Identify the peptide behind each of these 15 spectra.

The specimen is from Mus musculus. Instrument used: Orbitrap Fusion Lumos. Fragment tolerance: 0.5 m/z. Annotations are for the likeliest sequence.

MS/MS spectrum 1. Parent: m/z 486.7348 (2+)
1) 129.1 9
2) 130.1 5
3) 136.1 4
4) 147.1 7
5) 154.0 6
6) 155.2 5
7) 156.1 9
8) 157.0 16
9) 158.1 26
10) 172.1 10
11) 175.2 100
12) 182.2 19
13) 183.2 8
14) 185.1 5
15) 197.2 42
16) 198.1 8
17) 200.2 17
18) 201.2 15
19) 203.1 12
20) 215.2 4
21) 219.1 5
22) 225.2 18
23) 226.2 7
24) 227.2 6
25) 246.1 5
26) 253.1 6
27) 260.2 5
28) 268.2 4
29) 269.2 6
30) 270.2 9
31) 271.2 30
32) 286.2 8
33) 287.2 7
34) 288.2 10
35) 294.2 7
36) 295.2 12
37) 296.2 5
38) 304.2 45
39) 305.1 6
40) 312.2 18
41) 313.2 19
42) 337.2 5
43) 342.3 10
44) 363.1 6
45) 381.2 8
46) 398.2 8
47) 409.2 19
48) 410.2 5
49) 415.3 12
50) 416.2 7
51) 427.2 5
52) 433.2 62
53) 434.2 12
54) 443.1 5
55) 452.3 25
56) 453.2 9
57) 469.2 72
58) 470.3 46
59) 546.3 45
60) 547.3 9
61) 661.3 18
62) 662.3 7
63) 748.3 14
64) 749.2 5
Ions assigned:
157.0: y1-H2O
158.1: y1-NH3
175.2: y1
197.2: a2
225.2: b2
286.2: y2-H2O
294.2: b3-H2O
295.2: b3-NH3
304.2: y2
312.2: b3
409.2: b4-H2O
415.3: y3-H2O
427.2: b4
433.2: y3
434.2: y3 M+1
546.3: y4
547.3: y4 M+1
661.3: y5
662.3: y5 M+1
748.3: y6
749.2: y6 M+1
Candidate: (-nh3)-QLSDIEER [confident]
Modified residues: ammonia loss on the N-terminus
Precursor error: -1.0 ppm

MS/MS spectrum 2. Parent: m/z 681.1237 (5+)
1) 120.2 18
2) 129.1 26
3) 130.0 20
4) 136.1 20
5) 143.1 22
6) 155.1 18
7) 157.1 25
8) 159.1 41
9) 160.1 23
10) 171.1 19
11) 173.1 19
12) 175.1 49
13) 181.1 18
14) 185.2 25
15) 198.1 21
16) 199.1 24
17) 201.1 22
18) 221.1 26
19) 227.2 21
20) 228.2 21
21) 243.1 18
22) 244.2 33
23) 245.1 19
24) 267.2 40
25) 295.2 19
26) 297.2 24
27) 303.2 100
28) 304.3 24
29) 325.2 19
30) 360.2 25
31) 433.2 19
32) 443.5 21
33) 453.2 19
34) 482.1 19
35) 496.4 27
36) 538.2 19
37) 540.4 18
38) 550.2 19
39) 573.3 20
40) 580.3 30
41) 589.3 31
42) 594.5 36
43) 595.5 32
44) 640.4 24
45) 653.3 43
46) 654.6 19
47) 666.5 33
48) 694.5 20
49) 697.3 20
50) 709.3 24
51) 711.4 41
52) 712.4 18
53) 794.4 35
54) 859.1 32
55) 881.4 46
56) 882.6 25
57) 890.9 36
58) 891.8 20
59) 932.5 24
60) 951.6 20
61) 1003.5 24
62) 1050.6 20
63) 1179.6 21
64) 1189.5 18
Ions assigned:
157.1: y1-H2O
159.1: b2
175.1: y1
433.2: b9^2
496.4: b5
580.3: y4
709.3: y5
711.4: b7
712.4: b7 M+1
890.9: y14^2
951.6: y7
1050.6: y8
1179.6: y9
1189.5: b13-H2O
Candidate: ASSHLSQPGPSSAVQSVPM(ox)DLEEVEIEHHMR selected as M+1 [confident]
Modified residues: oxidation on M19

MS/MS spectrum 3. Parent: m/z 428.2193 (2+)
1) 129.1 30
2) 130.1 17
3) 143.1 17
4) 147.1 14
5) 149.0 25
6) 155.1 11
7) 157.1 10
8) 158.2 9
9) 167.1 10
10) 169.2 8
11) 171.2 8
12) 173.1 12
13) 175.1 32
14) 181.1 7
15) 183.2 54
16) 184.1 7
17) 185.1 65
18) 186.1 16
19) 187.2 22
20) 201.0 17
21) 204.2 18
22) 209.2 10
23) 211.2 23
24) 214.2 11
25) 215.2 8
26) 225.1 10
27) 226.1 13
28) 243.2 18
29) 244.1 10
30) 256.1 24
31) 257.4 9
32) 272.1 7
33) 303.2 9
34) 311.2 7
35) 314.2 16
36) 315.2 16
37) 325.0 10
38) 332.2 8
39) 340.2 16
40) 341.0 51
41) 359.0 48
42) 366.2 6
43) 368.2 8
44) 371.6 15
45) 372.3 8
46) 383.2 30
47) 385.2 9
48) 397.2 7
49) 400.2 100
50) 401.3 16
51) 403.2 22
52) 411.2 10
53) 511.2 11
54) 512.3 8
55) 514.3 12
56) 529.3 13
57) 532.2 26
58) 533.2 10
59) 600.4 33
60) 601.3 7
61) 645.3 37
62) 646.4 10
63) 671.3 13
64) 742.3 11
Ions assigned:
157.1: a2 or y1-H2O
167.1: b2-H2O
175.1: y1
185.1: b2
256.1: b3
303.2: y3
383.2: y4-NH3
400.2: y4
401.3: y4 M+1
529.3: y5
600.4: y6
601.3: y6 M+1
671.3: y7
742.3: y8
Candidate: (ac)-AAAAEPGAR [confident]
Modified residues: acetylation on the N-terminus
Precursor error: -0.7 ppm

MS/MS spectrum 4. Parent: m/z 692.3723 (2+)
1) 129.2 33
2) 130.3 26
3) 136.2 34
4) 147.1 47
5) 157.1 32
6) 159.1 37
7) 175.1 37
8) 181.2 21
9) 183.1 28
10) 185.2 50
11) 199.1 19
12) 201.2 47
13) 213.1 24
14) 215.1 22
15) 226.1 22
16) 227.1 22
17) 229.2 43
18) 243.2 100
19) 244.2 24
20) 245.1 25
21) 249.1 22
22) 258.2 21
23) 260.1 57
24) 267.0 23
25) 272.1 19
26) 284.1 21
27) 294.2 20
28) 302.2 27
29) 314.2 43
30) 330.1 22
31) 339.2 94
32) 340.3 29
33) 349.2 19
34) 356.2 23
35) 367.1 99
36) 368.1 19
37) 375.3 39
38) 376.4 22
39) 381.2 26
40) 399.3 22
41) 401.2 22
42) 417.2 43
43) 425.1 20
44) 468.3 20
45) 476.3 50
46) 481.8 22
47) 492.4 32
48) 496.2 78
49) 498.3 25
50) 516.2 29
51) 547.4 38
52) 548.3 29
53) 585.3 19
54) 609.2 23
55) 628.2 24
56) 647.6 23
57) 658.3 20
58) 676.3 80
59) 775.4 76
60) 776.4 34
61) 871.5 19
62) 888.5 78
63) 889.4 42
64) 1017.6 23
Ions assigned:
129.2: y1-H2O
147.1: y1
183.1: b2
226.1: a3
260.1: y2
339.2: a4 or y6^2
349.2: b4-H2O
367.1: b4
368.1: b4 M+1
375.3: y3
468.3: a5
476.3: y4
496.2: b5
547.4: y5
609.2: b6
658.3: y6-H2O
676.3: y6
775.4: y7
776.4: y7 M+1
871.5: y8-NH3
888.5: y8
889.4: y8 M+1
1017.6: y9
Candidate: (pyro)-QAALELVEATDLK [confident]
Modified residues: cyclisation to pyroglutamate on the N-terminus
Precursor error: +0.5 ppm

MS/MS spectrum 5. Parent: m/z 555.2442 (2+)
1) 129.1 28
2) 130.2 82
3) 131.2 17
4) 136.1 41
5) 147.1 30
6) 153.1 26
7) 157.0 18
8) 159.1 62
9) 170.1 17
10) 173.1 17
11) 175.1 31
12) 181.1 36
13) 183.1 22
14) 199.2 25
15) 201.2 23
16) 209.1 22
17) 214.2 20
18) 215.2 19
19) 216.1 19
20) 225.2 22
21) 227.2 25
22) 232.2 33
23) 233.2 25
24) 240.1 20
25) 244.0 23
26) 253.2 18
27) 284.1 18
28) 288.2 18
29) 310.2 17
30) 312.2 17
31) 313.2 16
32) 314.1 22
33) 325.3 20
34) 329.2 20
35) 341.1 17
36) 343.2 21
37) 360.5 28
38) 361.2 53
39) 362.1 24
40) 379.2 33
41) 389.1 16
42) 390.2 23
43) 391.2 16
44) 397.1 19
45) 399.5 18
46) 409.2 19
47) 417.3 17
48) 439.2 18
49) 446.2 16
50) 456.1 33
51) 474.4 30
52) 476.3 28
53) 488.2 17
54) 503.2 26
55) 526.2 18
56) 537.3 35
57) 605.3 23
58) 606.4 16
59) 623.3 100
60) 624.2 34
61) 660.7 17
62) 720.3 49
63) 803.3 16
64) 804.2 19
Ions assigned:
175.1: y1
181.1: a2
209.1: b2
214.2: y2-H2O
232.2: y2
312.2: y5^2
379.2: y3
389.1: b4-H3PO4
390.2: b3
526.2: y4
623.3: y5
624.2: y5 M+1
720.3: y6
Candidate: (-nh3)-QPT(ph)PPFFGR [confident]
Modified residues: ammonia loss on the N-terminus and phosphorylation on T3
Precursor error: -0.4 ppm

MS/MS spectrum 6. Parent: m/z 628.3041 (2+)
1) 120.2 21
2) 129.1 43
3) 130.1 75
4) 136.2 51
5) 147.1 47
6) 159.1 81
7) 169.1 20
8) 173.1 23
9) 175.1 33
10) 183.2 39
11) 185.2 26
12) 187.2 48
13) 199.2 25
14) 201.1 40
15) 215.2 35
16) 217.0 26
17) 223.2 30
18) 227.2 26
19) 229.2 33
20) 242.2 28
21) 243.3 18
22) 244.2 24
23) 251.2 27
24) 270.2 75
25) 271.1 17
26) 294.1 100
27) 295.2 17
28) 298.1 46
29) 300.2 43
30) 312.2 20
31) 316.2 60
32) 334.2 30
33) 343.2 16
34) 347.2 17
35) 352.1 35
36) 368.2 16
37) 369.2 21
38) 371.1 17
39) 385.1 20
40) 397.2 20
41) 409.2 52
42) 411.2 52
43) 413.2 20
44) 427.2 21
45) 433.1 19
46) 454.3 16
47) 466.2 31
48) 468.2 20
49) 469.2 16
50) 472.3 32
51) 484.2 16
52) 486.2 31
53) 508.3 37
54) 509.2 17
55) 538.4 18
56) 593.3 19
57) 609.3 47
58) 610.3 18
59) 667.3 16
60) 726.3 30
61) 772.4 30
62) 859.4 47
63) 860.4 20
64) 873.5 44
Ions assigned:
120.2: immonium F
129.1: y1-H2O
136.2: immonium Y
147.1: y1
159.1: immonium W
270.2: a2
294.1: y2
298.1: b2
369.2: a3
397.2: b3
409.2: y3
466.2: b4-H2O
484.2: b4
508.3: y4
609.3: y5
610.3: y5 M+1
772.4: y6
859.4: y7
860.4: y7 M+1
Candidate: (-nh3)-QWVSYTVDFK [confident]
Modified residues: ammonia loss on the N-terminus
Precursor error: +1.2 ppm

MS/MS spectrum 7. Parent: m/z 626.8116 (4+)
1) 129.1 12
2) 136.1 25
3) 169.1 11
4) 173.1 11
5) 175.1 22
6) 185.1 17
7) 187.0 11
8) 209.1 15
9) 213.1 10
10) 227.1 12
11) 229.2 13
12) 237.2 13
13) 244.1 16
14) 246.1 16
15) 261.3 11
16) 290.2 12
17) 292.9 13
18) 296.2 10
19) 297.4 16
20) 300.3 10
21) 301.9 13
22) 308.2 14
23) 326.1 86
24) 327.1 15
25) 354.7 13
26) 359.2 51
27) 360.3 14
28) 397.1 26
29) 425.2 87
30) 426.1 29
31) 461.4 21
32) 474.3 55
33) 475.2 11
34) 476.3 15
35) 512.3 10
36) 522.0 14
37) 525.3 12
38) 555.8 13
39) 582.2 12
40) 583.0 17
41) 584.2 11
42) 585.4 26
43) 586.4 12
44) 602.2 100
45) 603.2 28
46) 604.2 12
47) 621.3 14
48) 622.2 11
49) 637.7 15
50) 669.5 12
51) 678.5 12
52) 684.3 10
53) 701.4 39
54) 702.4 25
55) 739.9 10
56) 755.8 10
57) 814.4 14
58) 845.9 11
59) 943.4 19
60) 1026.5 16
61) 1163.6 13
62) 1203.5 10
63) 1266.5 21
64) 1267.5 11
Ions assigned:
175.1: y1
213.1: b4^2
246.1: y2
326.1: b3
359.2: y3
360.3: y3 M+1
425.2: b4
426.1: b4 M+1
474.3: y4
475.2: y4 M+1
602.2: y5
603.2: y5 M+1
621.3: b6
669.5: y11-H2O^2
678.5: y11^2 or b7
701.4: y6
814.4: y7
845.9: b15^2
943.4: y8
Candidate: STHVPVGEDQVQHM(ox)ELVQDLAR [confident]
Modified residues: oxidation on M14
Precursor error: +1.9 ppm

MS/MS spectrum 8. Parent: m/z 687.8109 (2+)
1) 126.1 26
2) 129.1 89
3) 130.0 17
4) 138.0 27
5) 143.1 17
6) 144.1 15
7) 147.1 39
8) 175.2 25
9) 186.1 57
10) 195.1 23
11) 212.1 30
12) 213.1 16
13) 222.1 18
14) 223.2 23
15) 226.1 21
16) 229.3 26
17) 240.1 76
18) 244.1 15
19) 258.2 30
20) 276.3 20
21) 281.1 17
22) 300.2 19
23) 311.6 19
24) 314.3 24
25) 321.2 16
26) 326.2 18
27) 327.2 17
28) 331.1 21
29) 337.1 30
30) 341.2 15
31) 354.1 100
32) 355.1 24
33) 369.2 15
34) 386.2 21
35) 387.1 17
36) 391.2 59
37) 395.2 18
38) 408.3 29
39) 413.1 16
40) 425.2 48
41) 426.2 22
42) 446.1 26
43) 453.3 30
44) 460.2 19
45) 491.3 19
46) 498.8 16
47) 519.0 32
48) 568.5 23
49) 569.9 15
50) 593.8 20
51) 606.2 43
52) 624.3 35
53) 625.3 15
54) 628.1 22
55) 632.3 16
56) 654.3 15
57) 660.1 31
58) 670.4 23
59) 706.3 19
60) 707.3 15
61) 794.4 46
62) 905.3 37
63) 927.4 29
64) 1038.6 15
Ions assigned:
129.1: y1-H2O
147.1: y1
212.1: a2
222.1: b2-H2O
240.1: b2
276.3: y2
326.2: a3
337.1: b3-NH3
354.1: b3
355.1: b3 M+1
391.2: y3
453.3: b4
568.5: y10^2
606.2: y5
632.3: y11^2
794.4: y7
Candidate: (-nh3)-QQNVQSTSQDEK [confident]
Modified residues: ammonia loss on the N-terminus
Precursor error: +1.0 ppm

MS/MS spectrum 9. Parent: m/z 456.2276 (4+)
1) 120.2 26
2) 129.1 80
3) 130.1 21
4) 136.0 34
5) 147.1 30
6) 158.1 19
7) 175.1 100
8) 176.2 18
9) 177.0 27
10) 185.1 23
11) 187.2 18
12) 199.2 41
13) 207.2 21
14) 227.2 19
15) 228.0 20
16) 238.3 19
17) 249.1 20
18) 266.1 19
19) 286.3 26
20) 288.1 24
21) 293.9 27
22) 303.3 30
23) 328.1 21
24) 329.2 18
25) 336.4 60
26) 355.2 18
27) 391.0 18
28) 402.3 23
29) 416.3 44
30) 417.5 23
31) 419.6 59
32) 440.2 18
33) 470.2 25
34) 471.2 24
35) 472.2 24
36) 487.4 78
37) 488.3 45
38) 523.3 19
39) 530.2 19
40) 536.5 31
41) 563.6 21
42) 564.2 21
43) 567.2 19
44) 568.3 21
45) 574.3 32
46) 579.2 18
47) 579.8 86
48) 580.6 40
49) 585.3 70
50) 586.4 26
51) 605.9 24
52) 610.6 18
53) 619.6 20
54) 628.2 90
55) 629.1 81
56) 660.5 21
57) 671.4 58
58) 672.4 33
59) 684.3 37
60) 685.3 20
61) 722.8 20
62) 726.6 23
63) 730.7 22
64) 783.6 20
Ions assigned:
158.1: y1-NH3
175.1: y1
207.2: a2
303.3: y2
336.4: y6^2
416.3: y3
419.6: y11^3
487.4: y4
536.5: y9^2
567.2: b5
574.3: y5
579.8: y10^2
628.2: y11^2
671.4: y6
672.4: y6 M+1
730.7: y13^2
Candidate: M(ox)SQGFPSERDPSALKR [confident]
Modified residues: oxidation on M1
Precursor error: -1.4 ppm

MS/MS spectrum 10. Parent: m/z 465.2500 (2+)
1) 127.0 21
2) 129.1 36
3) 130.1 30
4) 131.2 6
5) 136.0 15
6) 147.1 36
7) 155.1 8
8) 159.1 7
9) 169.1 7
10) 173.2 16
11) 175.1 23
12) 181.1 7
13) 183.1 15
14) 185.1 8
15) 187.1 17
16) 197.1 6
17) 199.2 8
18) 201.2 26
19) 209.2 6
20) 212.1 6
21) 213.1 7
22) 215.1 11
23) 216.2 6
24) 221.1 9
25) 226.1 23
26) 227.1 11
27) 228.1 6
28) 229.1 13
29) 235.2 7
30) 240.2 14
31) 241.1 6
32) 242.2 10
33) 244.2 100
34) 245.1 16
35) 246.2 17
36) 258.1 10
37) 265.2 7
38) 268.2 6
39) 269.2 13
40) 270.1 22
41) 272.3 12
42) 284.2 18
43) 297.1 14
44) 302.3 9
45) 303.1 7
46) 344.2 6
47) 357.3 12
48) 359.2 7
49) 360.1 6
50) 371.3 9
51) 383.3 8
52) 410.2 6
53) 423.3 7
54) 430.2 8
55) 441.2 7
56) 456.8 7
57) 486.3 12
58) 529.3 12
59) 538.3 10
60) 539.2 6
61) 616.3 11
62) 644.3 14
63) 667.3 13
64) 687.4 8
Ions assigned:
129.1: y1-H2O
147.1: y1
226.1: y2-H2O
244.2: y2
258.1: a2
268.2: b2-H2O
269.2: b2-NH3
357.3: y3 or b3
486.3: b4
644.3: y6
Candidate: (ac)-KDAESLPK [fairly confident]
Modified residues: acetylation on the N-terminus
Precursor error: -1.2 ppm

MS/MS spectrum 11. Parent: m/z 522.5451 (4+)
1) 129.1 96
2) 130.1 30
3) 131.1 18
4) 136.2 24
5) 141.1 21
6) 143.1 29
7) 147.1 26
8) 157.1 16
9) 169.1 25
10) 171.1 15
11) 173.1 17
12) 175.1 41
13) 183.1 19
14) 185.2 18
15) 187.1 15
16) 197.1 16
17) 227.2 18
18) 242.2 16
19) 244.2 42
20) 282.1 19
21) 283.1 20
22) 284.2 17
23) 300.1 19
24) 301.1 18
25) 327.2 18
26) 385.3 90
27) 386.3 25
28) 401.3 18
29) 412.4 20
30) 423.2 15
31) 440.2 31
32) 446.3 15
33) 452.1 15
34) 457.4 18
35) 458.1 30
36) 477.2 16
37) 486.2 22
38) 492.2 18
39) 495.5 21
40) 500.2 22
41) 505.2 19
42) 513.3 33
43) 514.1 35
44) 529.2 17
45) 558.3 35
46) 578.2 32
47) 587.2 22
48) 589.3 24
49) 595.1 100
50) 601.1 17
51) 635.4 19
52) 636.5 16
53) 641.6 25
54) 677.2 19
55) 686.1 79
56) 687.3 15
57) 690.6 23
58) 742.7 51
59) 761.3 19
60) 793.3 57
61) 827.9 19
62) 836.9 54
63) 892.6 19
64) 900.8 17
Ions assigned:
157.1: y1-H2O
169.1: b2-H2O
175.1: y1
187.1: b2
385.3: y3
386.3: y3 M+1
458.1: y11^3 or b9-H2O^2
513.3: y4
558.3: y14^3
578.2: y9^2
635.4: y10^2
641.6: y5
686.1: y11^2
742.7: y12^2
793.3: y13^2
836.9: y14^2
900.8: y15^2 or b16^2
Candidate: (ac)-SGTQSTITDRFPLKKPIR [confident]
Modified residues: acetylation on the N-terminus
Precursor error: -1.0 ppm

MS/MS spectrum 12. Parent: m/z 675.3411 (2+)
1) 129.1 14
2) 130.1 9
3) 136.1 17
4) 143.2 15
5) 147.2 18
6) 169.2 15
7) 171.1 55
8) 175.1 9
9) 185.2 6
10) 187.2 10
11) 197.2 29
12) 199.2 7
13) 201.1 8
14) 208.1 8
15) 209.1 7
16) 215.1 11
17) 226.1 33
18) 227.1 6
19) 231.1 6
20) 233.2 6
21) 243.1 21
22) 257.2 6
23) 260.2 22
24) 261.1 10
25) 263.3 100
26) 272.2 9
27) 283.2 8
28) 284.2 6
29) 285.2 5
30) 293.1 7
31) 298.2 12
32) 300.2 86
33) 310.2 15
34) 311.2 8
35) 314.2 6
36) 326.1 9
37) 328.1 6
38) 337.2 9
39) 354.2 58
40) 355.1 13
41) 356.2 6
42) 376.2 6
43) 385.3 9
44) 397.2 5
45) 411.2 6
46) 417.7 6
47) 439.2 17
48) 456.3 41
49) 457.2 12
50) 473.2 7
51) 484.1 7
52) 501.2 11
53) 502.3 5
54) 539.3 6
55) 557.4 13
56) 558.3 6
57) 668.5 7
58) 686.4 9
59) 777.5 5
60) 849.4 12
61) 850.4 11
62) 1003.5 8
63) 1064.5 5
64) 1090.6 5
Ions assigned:
129.1: y1-H2O
136.1: immonium Y
147.2: y1
208.1: b2-H2O
226.1: b2
243.1: y2-NH3
260.2: y2
326.1: a3
337.2: b3-NH3
354.2: b3
355.1: b3 M+1
439.2: y4-NH3
456.3: y4
457.2: y4 M+1
473.2: a4
484.1: b4-NH3
501.2: b4
502.3: b4 M+1
557.4: y5
558.3: y5 M+1
668.5: y6-H2O
686.4: y6
849.4: y7
1090.6: b9
Candidate: (-nh3)-QNQFYETPVIK [confident]
Modified residues: ammonia loss on the N-terminus
Precursor error: +1.0 ppm

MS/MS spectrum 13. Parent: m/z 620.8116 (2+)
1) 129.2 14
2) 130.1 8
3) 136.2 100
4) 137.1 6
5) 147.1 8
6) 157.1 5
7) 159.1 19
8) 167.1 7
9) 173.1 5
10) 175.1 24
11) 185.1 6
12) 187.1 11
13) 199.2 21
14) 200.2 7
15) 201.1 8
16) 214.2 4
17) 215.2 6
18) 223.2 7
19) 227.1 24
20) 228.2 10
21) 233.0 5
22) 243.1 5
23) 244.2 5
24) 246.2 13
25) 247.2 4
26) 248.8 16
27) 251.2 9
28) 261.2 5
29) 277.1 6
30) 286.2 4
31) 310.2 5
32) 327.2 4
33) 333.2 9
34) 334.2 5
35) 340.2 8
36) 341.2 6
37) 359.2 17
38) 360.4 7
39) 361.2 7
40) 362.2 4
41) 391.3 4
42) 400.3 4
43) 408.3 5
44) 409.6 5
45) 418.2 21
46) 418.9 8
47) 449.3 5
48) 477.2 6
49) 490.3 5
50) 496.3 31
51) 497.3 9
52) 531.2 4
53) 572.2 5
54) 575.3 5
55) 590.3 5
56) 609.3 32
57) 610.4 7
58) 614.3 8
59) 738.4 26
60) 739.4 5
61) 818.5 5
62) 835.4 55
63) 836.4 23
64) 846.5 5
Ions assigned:
136.2: immonium Y
157.1: y1-H2O
175.1: y1
215.2: a2
243.1: b2
246.2: y2
359.2: y3
418.2: y7^2
496.3: y4
497.3: y4 M+1
609.3: y5
610.4: y5 M+1
738.4: y6
739.4: y6 M+1
818.5: y7-NH3
835.4: y7
836.4: y7 M+1
Candidate: (-nh3)-QMYPELHIAR [confident]
Modified residues: ammonia loss on the N-terminus
Precursor error: +1.3 ppm

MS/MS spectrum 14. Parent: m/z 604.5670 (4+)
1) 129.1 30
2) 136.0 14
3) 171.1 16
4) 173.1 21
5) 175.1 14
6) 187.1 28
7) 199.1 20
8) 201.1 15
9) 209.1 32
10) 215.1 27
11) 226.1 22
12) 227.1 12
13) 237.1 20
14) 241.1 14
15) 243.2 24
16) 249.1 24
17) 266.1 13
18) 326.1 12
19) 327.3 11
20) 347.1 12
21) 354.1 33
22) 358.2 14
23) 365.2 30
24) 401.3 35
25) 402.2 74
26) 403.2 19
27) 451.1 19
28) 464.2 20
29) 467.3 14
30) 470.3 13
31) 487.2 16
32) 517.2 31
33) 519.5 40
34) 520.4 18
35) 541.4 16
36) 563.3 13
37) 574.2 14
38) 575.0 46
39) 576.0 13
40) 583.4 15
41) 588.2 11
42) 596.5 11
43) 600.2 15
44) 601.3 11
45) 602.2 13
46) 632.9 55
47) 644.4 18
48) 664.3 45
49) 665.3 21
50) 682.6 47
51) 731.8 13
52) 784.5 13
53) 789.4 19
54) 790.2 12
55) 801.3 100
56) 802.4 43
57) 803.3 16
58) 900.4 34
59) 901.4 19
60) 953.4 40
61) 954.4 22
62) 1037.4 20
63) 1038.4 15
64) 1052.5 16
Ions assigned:
173.1: y3^2
175.1: y1
241.1: b2
326.1: a3
354.1: b3
401.3: y7^2
402.2: y4
403.2: y4 M+1
467.3: b4
517.2: y5
519.5: y9^2
583.4: y10^2
600.2: p-H2O^4
632.9: y11^2
664.3: y6
665.3: y6 M+1
682.6: y12^2
731.8: y13^2
789.4: y14^2
801.3: y7
802.4: y7 M+1
900.4: y8
901.4: y8 M+1
953.4: b8
954.4: b8 M+1
1037.4: y9
1038.4: y9 M+1
1052.5: b9
Candidate: (-nh3)-QEILENKDVVVQHVHFDGLGR [confident]
Modified residues: ammonia loss on the N-terminus
Precursor error: +1.9 ppm

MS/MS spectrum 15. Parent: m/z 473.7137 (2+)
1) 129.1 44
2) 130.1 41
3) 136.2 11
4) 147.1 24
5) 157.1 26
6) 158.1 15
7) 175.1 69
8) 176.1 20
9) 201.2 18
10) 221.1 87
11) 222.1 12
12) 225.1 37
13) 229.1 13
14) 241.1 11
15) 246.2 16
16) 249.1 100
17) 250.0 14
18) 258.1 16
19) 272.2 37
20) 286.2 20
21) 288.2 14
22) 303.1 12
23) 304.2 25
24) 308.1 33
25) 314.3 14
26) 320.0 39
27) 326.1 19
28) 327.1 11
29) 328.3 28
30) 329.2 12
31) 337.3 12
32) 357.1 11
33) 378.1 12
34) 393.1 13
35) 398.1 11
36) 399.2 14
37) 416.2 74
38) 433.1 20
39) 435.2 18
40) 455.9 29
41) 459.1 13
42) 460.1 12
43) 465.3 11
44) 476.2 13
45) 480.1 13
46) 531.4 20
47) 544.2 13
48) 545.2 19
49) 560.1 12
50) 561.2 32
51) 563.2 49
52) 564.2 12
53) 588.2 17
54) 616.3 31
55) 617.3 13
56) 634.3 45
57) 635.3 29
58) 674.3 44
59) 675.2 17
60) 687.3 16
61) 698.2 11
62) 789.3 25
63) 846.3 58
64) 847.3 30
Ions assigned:
157.1: y1-H2O
175.1: y1
221.1: a2
229.1: y2-NH3
246.2: y2
249.1: b2
303.1: b3-NH3
314.3: y5^2
320.0: b3
393.1: y3
480.1: y4
698.2: y6
Candidate: (-nh3)-QHAFSM(ox)AR [confident]
Modified residues: ammonia loss on the N-terminus and oxidation on M6
Precursor error: +0.2 ppm